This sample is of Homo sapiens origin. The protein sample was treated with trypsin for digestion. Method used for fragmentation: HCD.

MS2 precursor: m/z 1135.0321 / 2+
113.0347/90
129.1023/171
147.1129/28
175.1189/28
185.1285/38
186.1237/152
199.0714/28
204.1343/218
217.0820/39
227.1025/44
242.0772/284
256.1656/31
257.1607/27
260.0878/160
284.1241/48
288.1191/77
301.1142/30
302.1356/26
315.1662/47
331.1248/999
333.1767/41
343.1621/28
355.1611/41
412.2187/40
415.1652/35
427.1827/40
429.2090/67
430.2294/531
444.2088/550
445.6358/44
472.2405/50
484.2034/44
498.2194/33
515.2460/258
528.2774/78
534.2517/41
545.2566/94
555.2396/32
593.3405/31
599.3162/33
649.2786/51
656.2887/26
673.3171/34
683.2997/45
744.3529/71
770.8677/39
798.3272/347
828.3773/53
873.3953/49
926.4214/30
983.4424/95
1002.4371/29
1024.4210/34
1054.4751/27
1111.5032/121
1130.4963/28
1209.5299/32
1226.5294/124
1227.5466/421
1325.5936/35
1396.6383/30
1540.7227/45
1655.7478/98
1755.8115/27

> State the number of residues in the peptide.
The peptide has 23 residues.

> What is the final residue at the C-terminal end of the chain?
Lysine, symbol K.

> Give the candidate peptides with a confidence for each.
1. [Carbamyl]-SEALAVDGAGKPGAEEAQDPEGK	99%

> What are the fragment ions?
331.12  b3
444.21  b4
430.23  y4
1227.55  y12
242.08  b2-H2O
515.25  b5
204.13  y2
129.10  y1-H2O
260.09  b2
186.12  y2-H2O
1655.75  y17
545.26  y5
744.35  y7
828.38  y17++
873.40  y8
284.12  internal PEG
315.17  y3-H2O
1540.72  y16
227.10  internal PE
484.20  internal PGAEE
355.16  internal PGAE
333.18  y3
412.22  y4-H2O
770.87  y16++
185.13  internal AL
673.32  y6
1209.53  y12-H2O
555.24  internal PGAEEA
256.17  internal ALA
301.11  internal DGAG
1002.44  y9
1130.50  y11
343.16  internal AVDG
147.11  y1
257.16  internal AGK
656.29  y6-NH3

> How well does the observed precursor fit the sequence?
Calc. m/z 1135.0326, error -0.4 ppm.